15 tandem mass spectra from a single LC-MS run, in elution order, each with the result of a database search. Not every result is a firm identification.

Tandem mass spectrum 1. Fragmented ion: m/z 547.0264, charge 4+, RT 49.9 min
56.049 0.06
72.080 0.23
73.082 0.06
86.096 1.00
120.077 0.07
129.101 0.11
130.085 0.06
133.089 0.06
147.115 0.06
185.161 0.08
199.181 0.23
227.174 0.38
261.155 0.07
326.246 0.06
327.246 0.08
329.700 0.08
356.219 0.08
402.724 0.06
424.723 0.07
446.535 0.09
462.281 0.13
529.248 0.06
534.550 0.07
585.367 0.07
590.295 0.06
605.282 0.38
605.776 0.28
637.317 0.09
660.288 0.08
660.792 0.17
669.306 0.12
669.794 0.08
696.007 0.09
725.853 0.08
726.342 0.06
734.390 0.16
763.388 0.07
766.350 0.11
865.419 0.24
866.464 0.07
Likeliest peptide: VIKDFMIQGGDFDKGNGTGGK at M+1
How sure: 90%
Peak annotations: 147.115 [y1]; 261.155 [y3]; 590.295 [y7]; 605.282 [y13²⁺]; 669.306 [y14²⁺]; 446.535 [y14³⁺]; 725.853 [y15²⁺]; 734.390 [b6]; 130.085 [y1-NH3]; 660.792 [y14-NH3²⁺]; 185.161 [a2]; 72.080 [Imm-V]; 86.096 [Imm-L/I]

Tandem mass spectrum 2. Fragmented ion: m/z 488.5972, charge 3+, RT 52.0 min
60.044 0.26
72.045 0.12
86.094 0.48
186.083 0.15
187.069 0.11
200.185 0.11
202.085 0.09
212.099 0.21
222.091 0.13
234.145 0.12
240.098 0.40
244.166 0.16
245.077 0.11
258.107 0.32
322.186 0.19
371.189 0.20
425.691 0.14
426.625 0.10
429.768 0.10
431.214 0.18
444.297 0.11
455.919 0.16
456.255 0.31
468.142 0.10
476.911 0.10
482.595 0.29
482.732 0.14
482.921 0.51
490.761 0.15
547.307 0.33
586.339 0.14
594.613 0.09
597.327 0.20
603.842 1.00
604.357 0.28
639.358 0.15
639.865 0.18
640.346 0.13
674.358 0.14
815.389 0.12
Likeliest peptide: AN(+0.98)ALIQHEWRPK
How sure: 98%
Mass error: +1.1 ppm
Peak annotations: 244.166 [y2]; 586.339 [y4]; 490.761 [y7²⁺]; 547.307 [y8²⁺]; 603.842 [y9²⁺]; 639.358 [y10²⁺]; 187.069 [b2]; 258.107 [b3]; 371.189 [b4]; 240.098 [b3-H2O]; 431.214 [b8-NH3²⁺]; 482.595 [precursor-H2O³⁺]; 482.921 [precursor-NH3³⁺]; 86.094 [Imm-L/I]; 639.865 [y10²⁺ 13C]

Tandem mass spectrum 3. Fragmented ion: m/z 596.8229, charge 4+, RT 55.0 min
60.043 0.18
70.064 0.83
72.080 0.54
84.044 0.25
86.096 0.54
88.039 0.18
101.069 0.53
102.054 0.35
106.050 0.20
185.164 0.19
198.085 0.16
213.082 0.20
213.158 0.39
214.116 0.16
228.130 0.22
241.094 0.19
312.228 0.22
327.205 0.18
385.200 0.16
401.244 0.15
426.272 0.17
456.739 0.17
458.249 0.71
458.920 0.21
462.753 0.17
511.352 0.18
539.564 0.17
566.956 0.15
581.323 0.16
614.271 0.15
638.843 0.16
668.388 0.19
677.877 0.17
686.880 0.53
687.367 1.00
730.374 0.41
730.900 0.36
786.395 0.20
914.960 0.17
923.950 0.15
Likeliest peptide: VLVNIEQQSPDIAQ(+0.98)GVHGHLTK
How sure: 35%
Lower-ranked matches: VLVNIEQQSPDIAQGVHGHLTK at M+1 (prob. 20%)
Either deamidation, or the instrument picked a heavier isotope.
Peak annotations for the leading candidate: 581.323 [y11²⁺]; 638.843 [y12²⁺]; 687.367 [y13²⁺]; 213.158 [b2]; 312.228 [b3]; 426.272 [b4]; 668.388 [b6]; 786.395 [y15-NH3²⁺]; 914.960 [y17-NH3²⁺]; 185.164 [a2]; 327.205 [int(LVN)]; 70.064 [Imm-P]; 72.080 [Imm-V]; 84.044 [Imm-E-H2O]; 86.096 [Imm-L/I]; 88.039 [Imm-D]; 102.054 [Imm-E]

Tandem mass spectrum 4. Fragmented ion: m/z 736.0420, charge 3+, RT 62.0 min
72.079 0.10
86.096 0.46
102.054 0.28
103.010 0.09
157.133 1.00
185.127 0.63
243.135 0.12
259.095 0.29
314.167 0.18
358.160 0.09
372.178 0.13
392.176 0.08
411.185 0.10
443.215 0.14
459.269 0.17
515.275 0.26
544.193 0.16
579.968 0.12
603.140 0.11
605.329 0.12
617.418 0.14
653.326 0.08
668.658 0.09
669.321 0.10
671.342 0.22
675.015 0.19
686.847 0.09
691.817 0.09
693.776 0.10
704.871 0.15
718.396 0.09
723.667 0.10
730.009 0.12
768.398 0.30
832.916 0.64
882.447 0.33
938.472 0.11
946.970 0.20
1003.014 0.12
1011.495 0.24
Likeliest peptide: ALEEVEETYIMVKPDGVQR
How sure: 90%
Mass error: +2.5 ppm
Peak annotations: 459.269 [y4]; 671.342 [y6]; 515.275 [y9²⁺]; 832.916 [y14²⁺]; 882.447 [y15²⁺]; 946.970 [y16²⁺]; 1011.495 [y17²⁺]; 185.127 [b2]; 314.167 [b3]; 443.215 [b4]; 768.398 [b13²⁺]; 938.472 [y16-NH3²⁺]; 653.326 [b6-H2O]; 157.133 [a2]; 243.135 [int(LE)]; 358.160 [int(EEV)]; 372.178 [int(LEE)]; 72.079 [Imm-V]; 86.096 [Imm-L/I]; 102.054 [Imm-E]

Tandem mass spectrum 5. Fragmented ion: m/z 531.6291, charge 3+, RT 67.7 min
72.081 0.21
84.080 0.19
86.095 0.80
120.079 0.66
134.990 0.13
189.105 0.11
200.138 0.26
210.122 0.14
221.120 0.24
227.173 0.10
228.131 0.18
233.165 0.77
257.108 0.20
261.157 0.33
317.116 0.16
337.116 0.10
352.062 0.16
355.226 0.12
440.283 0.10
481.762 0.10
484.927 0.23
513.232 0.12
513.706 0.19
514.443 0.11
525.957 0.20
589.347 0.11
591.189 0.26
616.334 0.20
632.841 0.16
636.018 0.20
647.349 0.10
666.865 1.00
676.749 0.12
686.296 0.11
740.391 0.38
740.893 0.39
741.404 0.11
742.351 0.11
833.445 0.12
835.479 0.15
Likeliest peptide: LFTGIVEEMGQIKK
How sure: 55%
Peak annotations: 833.445 [y7]; 616.334 [y11²⁺]; 666.865 [y12²⁺]; 740.391 [y13²⁺]; 261.157 [b2]; 233.165 [a2]; 525.957 [precursor-NH3³⁺]; 72.081 [Imm-V]; 84.080 [Imm-K-NH3]; 86.095 [Imm-L/I]; 120.079 [Imm-F]; 740.893 [y13²⁺ 13C]

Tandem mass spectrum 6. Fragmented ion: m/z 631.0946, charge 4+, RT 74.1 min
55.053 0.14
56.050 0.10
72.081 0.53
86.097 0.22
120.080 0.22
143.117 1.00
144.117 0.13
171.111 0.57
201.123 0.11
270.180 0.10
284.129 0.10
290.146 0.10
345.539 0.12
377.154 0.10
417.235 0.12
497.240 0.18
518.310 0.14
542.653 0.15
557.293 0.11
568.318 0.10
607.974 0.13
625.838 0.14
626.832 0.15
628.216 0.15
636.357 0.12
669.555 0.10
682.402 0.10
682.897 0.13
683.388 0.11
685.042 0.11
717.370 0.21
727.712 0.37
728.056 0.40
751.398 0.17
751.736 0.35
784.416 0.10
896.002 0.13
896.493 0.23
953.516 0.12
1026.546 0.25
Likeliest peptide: AVVAQ(+0.98)FNADQLLTDRPHVSALVR
How sure: 35%
Lower-ranked matches: AVVAQFNADQLLTDRPHVSALVR at M+1 (prob. 15%); AVVAQFN(+0.98)ADQLLTDRPHVSALVR (prob. 15%); AVVAQFNADQ(+0.98)LLTDRPHVSALVR (prob. 10%)
Peak annotations for the leading candidate: 345.539 [y9³⁺]; 625.838 [y11²⁺]; 682.402 [y12²⁺]; 896.002 [y16²⁺]; 1026.546 [y18²⁺]; 727.712 [y19³⁺]; 751.398 [y20³⁺]; 784.416 [y21³⁺]; 171.111 [b2]; 270.180 [b3]; 143.117 [a2]; 626.832 [precursor-NH3⁴⁺]; 72.081 [Imm-V]; 86.097 [Imm-L/I]; 120.080 [Imm-F]; 751.736 [y20³⁺ 13C]

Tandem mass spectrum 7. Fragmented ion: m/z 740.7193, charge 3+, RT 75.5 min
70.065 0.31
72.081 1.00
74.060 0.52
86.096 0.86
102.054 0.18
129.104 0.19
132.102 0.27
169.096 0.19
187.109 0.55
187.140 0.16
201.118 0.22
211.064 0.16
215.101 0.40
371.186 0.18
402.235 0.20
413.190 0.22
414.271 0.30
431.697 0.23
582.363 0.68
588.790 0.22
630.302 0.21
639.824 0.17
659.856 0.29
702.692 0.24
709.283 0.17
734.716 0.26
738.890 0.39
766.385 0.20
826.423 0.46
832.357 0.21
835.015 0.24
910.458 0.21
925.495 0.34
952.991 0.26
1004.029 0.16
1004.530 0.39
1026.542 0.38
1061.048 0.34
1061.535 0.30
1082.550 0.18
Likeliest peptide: unknown

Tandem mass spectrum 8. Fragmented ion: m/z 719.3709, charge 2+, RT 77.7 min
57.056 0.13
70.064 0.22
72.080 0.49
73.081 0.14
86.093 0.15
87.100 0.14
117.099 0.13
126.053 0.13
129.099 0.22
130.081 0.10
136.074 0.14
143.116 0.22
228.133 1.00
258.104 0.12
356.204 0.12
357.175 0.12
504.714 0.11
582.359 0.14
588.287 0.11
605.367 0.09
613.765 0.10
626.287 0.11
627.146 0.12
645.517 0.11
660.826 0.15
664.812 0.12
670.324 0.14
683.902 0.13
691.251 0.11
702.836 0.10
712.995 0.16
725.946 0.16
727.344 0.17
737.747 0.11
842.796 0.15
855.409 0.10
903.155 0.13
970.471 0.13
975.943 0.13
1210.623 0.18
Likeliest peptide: VQQ(+0.98)LLQDFFNGK
How sure: 45%
Peak annotations: 727.344 [y6]; 855.409 [y7]; 1210.623 [y10]; 228.133 [b2]; 357.175 [b3]; 660.826 [y11-H2O²⁺]; 72.080 [Imm-V]

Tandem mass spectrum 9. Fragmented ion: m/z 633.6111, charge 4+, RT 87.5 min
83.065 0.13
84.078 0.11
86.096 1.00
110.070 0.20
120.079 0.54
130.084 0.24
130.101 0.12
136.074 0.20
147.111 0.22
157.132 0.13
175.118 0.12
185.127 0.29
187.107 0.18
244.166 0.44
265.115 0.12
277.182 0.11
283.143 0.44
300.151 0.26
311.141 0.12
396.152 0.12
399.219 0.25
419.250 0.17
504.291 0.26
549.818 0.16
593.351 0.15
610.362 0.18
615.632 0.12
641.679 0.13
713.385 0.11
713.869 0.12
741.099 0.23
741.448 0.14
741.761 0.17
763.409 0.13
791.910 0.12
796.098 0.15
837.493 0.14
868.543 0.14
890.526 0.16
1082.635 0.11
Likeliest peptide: (+27.99)-YFGLDKPGLHVGIVGLGGLGHVAVK
How sure: 35%
Peak annotations: 147.111 [y1]; 277.182 [y5²⁺]; 610.362 [y6]; 837.493 [y9]; 419.250 [y9²⁺]; 890.526 [y19²⁺]; 396.152 [b3]; 713.385 [b13²⁺]; 130.084 [y1-NH3]; 593.351 [y6-NH3]; 311.141 [a2]; 504.291 [int(PGLHV)]; 86.096 [Imm-L/I]; 110.070 [Imm-H]; 120.079 [Imm-F]; 136.074 [Imm-Y]

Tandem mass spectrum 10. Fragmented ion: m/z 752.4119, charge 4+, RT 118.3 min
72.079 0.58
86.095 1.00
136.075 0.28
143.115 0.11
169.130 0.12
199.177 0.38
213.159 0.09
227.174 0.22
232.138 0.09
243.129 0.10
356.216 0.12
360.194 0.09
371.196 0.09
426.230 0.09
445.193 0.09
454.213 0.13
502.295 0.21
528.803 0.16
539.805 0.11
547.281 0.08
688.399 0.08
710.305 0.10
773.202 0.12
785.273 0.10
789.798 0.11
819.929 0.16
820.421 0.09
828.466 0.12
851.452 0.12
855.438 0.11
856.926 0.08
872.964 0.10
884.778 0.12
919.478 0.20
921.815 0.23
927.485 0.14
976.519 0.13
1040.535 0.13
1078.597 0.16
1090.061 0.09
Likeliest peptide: LLEPVYLVEIQAPEQALGGIYSVLNQK, carrying a sodium ion in place of a proton (+21.982 Da) at an undetermined site
How sure: 40%
Peak annotations: 502.295 [y4]; 688.399 [y6]; 851.452 [y7]; 426.230 [y7²⁺]; 1078.597 [y10]; 539.805 [y10²⁺]; 819.929 [y15²⁺]; 855.438 [y16²⁺]; 919.478 [y17²⁺]; 1040.535 [y19²⁺]; 1090.061 [y20²⁺]; 227.174 [b2]; 356.216 [b3]; 828.466 [b7]; 199.177 [a2]; 213.159 [int(LV)]; 72.079 [Imm-V]; 86.095 [Imm-L/I]; 136.075 [Imm-Y]

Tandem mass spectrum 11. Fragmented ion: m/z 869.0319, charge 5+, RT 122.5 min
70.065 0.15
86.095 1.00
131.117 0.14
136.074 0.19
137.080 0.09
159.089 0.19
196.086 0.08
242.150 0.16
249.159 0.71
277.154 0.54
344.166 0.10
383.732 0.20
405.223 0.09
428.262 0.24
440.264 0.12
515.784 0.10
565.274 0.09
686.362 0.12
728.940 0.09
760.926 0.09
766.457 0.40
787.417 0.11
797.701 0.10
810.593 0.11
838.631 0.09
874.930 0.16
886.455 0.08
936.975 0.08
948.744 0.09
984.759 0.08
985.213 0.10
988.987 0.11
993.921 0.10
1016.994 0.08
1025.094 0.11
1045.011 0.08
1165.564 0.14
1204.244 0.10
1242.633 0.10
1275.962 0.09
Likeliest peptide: LYIQTLDPADEDKFDFDILDTTTIWPEDLIPLQPVGR plus a calcium ion in place of two protons (+37.947 Da), site not determined
How sure: 40%
Peak annotations: 428.262 [y4]; 766.457 [y7]; 383.732 [y7²⁺]; 686.362 [y12²⁺]; 886.455 [y15²⁺]; 936.975 [y16²⁺]; 1045.011 [y18²⁺]; 1165.564 [y30³⁺]; 277.154 [b2]; 249.159 [a2]; 242.150 [int(IQ)]; 70.065 [Imm-P]; 86.095 [Imm-L/I]; 136.074 [Imm-Y]; 159.089 [Imm-W]

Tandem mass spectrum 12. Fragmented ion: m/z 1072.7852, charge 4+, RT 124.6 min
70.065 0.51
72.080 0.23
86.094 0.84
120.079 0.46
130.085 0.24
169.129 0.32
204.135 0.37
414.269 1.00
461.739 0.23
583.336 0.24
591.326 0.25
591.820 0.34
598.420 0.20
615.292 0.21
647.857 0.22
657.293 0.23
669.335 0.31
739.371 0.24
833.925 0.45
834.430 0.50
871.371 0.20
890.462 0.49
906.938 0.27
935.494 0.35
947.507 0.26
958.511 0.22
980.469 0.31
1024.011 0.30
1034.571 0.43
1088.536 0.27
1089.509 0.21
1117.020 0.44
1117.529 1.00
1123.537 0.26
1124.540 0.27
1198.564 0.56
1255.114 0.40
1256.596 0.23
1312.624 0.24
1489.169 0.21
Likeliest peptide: AAIRDPDPVVFLENELLYGESFPVSAEALDSSFC(+57.02)LPIGK and a sodium ion in place of a proton (+21.982 Da), position not fixed by the fragments
How sure: 40%
Peak annotations: 204.135 [y2]; 414.269 [y4]; 1123.537 [y10]; 906.938 [y17²⁺]; 980.469 [y18²⁺]; 1024.011 [y19²⁺]; 1088.536 [y20²⁺]; 1117.020 [y21²⁺]; 1198.564 [y22²⁺]; 1255.114 [y23²⁺]; 739.371 [b7]; 935.494 [b9]; 1034.571 [b10]; 591.326 [b11²⁺]; 647.857 [b12²⁺]; 833.925 [b15²⁺]; 890.462 [b16²⁺]; 130.085 [y1-NH3]; 1489.169 [y27-NH3²⁺]; 70.065 [Imm-P]; 72.080 [Imm-V]; 86.094 [Imm-L/I]; 120.079 [Imm-F]; 834.430 [b15²⁺ 13C]; 1117.529 [y21²⁺ 13C]; 1124.540 [y10 13C]

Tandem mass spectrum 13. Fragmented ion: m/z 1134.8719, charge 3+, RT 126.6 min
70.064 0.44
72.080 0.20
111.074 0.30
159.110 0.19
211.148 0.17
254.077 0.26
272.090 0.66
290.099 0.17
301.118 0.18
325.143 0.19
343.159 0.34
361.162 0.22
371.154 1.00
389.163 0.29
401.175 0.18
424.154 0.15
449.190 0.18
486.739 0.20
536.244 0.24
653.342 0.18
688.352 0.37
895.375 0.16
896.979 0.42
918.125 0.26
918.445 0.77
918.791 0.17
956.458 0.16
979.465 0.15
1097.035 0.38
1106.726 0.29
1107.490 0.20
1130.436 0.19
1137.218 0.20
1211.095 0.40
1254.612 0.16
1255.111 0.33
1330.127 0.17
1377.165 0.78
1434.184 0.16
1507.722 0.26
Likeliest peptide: (+27.99)-SSSVFDPFSLDVWDPFKDFSVHFPSELSR
How sure: 30%
Peak annotations: 688.352 [y6]; 486.739 [y8²⁺]; 653.342 [y11²⁺]; 1097.035 [y18²⁺]; 1211.095 [y20²⁺]; 1254.612 [y21²⁺]; 1434.184 [y24²⁺]; 1507.722 [y25²⁺]; 290.099 [b3]; 389.163 [b4]; 536.244 [b5]; 895.375 [b8]; 272.090 [b3-H2O]; 371.154 [b4-H2O]; 70.064 [Imm-P]; 72.080 [Imm-V]; 1255.111 [y21²⁺ 13C]

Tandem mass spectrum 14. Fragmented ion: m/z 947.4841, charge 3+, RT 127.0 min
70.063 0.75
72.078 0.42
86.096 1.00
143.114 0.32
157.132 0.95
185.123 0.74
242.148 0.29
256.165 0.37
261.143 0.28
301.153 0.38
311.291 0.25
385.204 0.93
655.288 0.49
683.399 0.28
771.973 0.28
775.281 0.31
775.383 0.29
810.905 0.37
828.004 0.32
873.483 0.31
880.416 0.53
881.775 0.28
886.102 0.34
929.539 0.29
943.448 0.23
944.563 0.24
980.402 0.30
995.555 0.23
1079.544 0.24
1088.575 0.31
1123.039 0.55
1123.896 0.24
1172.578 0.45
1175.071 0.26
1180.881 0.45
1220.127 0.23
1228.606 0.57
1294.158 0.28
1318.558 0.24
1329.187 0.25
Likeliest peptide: none found

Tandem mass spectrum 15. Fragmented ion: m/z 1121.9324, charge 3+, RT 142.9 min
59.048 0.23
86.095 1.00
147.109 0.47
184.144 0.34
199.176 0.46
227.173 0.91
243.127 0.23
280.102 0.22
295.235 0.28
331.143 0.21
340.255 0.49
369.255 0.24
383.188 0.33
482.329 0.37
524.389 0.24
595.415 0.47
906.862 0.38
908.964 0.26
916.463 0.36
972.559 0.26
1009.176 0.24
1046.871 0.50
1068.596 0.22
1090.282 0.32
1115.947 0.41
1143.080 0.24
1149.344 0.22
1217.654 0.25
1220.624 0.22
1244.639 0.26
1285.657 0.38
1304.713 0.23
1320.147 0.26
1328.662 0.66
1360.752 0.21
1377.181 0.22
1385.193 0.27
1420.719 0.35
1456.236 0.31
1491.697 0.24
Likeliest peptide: ILLLAALSEGTTVLDNLLDSEDIHYMLGALK with a sodium ion in place of a proton (+21.982 Da) (unlocalised)
How sure: 40%
Peak annotations: 1491.697 [y13]; 916.463 [y16²⁺]; 1328.662 [y24²⁺]; 1385.193 [y25²⁺]; 1420.719 [y26²⁺]; 1456.236 [y27²⁺]; 227.173 [b2]; 340.255 [b3]; 524.389 [b5]; 595.415 [b6]; 1320.147 [y24-NH3²⁺]; 1115.947 [precursor-H2O³⁺]; 86.095 [Imm-L/I]

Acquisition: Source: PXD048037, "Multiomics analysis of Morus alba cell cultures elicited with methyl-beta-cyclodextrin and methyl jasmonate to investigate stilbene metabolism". Sample: Morus alba. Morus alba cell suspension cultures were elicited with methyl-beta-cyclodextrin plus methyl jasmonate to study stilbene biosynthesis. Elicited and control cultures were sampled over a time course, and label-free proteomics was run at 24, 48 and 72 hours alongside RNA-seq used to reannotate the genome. Conditions of this sample: material: suspension culture cells; extract: total protein, phenol extraction, tryptic digest; time: 72 h. Enzyme used for proteolysis: trypsin. The mass spectrometer used was 6550 iFunnel Q-TOF LC/MS, with CID as the fragmentation method.